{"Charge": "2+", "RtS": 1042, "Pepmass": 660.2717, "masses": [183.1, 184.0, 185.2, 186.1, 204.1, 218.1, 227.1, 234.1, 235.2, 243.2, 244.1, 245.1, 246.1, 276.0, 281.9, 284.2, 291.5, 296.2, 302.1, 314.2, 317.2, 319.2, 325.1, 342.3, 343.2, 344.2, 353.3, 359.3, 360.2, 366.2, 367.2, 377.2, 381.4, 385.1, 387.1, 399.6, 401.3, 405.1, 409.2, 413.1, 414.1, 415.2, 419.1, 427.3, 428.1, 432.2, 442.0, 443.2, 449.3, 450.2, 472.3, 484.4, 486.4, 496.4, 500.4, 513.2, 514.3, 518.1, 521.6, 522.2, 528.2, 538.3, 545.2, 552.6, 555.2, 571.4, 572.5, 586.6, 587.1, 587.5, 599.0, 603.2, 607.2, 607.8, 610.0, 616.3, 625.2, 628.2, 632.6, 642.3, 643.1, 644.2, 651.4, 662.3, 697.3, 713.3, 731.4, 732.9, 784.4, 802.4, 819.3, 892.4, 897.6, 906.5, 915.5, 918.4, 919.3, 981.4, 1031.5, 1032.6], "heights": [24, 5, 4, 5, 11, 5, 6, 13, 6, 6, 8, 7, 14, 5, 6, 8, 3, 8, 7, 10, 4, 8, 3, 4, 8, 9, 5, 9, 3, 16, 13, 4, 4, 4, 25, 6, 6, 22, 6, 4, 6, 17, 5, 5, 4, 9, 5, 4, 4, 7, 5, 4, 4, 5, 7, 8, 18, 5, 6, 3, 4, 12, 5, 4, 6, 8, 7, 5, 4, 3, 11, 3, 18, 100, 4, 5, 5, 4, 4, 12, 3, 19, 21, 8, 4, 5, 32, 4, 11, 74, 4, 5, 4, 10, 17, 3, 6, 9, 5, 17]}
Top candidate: EDC(cam)IASGHMDGK (0.99)
PTMs: carbamidomethylation on C3 | Molecular formula: C51H82N16O21S2 | Monoisotopic mass: 1318.5282 Da | Protein match: WD repeat-containing protein 75 (Wdr75, Q3U821)
Fragment assignments: y2-H2O = 186.1, y2 = 204.1, b2-H2O = 227.1, y3-NH3 = 302.1, y3 = 319.2, y7^2+ = 366.2, a3 = 377.2, b3-H2O = 387.1, b3 = 405.1, y4-H2O = 432.2, y4 = 450.2, b4 = 518.1, y10^2+ = 538.3, y6 = 644.2, parent-H2O^2+ = 651.4, y7-H2O = 713.3, y7 = 731.4, y8-H2O = 784.4, y8 = 802.4, y9 = 915.5

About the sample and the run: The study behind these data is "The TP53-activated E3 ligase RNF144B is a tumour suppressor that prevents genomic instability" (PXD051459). The material is from Mus musculus. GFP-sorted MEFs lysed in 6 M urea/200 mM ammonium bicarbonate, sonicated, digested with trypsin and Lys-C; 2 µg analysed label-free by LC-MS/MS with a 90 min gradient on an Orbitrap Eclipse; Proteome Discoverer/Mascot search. Digest: trypsin. The fragmentation method was HCD, and the measurements were made on Orbitrap Eclipse. Low-resolution MS/MS; allow 0.5 m/z on fragment masses.